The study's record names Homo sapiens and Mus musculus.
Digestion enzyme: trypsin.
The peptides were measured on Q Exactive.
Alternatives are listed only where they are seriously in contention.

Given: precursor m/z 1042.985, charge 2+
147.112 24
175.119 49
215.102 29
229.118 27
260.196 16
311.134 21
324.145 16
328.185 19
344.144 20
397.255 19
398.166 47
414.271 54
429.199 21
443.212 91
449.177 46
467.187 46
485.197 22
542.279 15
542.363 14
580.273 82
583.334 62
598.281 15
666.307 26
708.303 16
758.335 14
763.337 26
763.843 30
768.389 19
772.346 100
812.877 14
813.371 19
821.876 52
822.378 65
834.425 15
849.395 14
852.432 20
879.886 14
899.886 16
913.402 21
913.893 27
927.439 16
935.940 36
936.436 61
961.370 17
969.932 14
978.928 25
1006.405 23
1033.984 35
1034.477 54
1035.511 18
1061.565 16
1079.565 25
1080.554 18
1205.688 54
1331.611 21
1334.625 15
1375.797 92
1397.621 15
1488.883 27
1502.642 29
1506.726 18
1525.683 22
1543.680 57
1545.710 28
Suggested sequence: no reliable match